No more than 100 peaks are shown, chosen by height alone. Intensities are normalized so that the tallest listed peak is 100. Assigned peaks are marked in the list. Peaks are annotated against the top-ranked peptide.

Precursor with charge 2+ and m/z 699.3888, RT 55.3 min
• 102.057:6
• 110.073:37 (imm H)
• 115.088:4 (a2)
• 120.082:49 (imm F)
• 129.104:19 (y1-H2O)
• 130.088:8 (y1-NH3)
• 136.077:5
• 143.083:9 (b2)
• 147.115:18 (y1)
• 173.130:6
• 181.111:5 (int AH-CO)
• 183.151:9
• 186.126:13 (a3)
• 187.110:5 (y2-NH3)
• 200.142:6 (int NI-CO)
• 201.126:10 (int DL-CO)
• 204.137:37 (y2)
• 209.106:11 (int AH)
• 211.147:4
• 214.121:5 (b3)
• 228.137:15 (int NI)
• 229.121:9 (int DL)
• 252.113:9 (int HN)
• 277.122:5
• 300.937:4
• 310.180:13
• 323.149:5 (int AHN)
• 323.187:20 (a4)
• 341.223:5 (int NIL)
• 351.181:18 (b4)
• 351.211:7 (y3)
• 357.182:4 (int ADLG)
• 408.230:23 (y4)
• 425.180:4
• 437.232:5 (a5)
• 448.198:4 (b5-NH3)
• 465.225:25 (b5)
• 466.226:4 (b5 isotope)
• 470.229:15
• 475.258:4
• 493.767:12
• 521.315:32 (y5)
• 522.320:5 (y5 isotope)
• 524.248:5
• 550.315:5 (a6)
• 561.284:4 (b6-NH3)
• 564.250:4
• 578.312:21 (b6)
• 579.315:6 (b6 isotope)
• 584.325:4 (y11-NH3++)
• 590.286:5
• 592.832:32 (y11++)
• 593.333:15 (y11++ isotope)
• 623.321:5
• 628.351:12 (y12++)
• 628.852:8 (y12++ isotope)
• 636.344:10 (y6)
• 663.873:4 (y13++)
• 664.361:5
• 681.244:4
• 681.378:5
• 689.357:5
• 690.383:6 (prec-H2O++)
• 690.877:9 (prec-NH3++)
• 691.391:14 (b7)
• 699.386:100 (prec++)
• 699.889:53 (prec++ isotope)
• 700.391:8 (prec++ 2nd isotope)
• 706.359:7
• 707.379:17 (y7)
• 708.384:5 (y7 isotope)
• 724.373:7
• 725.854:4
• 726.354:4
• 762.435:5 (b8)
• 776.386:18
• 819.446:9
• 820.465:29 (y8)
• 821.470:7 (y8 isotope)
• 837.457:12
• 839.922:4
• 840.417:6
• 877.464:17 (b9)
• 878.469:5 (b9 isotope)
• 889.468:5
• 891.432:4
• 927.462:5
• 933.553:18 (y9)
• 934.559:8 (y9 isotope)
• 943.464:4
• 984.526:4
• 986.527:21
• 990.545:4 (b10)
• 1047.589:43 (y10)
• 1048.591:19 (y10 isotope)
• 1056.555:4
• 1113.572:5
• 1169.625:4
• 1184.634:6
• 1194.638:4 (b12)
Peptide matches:
* AAAHNILADLGFGK (99%)
Modifications: none | Chemical formula: C63H100N18O18 | Share of listed intensity explained: 78% | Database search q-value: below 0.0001 | From protein: NADH:ubiquinone reductase (non-electrogenic) (C122C_0225, A0A9Q3SWG9) | Position in protein: 333-346 | Organism: Leuconostoc gasicomitatum | Precursor neutral mass: 1396.763 Da

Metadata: Conditions of this sample: material: bacterial cells; medium: meat simulation medium; time: exponential growth phase. Proteins were digested with trypsin. These are HCD spectra acquired on Q Exactive HF-X.